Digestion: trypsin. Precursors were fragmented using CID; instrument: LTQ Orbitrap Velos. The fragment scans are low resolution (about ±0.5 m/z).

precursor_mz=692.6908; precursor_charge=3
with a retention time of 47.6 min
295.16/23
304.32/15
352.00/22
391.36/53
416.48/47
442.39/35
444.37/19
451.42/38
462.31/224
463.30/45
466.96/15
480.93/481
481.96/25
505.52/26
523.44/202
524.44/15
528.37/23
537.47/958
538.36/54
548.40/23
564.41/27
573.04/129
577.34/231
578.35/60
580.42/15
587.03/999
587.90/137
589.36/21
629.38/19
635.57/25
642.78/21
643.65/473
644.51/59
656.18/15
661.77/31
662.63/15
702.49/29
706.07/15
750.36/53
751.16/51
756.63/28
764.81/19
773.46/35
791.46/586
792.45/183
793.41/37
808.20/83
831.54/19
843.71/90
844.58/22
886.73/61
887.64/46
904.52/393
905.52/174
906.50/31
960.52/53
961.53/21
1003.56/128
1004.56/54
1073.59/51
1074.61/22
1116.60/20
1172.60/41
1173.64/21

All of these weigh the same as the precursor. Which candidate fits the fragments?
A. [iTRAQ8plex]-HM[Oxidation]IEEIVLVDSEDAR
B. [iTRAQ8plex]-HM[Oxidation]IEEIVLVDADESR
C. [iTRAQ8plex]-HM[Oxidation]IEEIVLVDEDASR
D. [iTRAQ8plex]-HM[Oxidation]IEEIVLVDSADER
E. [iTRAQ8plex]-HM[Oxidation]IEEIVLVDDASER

Final answer: E, [iTRAQ8plex]-HM[Oxidation]IEEIVLVDDASER.

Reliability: 99%
Fragment assignments: 391.36 [y3]; 416.48 [b4^2+]; 442.39 [b1]; 462.31 [y4]; 463.30 [y4 M+1]; 480.93 [b5^2+]; 537.47 [b6^2+]; 577.34 [y5]; 578.35 [y5 M+1]; 587.03 [b7^2+]; 589.36 [b2]; 643.65 [b8^2+]; 702.49 [b3]; 773.46 [y7-H2O]; 791.46 [y7]; 792.45 [y7 M+1]; 808.20 [b11^2+]; 831.54 [b4]; 843.71 [b12^2+]; 904.52 [y8]; 905.52 [y8 M+1]; 960.52 [b5]; 961.53 [b5 M+1]; 1003.56 [y9]; 1004.56 [y9 M+1]; 1073.59 [b6]; 1074.61 [b6 M+1]; 1116.60 [y10]; 1172.60 [b7]; 1173.64 [b7 M+1]